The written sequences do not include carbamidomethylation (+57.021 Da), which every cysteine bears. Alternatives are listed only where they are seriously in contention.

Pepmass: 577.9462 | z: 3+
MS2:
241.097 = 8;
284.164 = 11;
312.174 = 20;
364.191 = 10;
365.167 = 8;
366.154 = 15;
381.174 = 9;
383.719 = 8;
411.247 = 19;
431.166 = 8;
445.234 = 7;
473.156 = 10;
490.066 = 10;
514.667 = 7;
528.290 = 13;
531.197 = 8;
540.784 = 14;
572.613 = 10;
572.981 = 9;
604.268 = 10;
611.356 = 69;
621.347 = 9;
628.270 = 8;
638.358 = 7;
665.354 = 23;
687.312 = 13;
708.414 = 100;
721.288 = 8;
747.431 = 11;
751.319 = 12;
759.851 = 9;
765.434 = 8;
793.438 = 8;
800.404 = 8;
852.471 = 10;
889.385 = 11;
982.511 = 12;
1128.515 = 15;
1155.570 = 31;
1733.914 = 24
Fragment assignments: [(312.174, "y2 +HR"), (411.247, "y3 +V"), (611.356, "y5 +SI"), (708.414, "y6 +P"), (765.434, "y7 +G"), (852.471, "y8 +S"), (751.319, "b6"), (747.431, "y7-H2O")]
Best candidate: SKQEYDESGPSIVHR (99%)
Modifications: none
Elemental formula: C73H114N22O27
Calculated monoisotopic mass: 1730.8224 Da
Precursor error: -3.2 ppm
Precursor neutral mass: 1730.817 Da
Termini: one end was not made by the enzyme

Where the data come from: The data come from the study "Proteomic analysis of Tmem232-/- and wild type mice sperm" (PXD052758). This one is from Mus musculus. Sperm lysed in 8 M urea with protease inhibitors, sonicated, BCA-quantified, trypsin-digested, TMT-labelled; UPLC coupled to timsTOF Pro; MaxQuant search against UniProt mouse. Conditions of this sample: material: sperm from caudal epididymis; time: 8 weeks old; multiplexed genotypes: Tmem232 knockout and wild type. The proteins had been digested by trypsin. The experiment used timsTOF Pro as its mass spectrometer. Note that fragments of known charge are reported as if singly charged.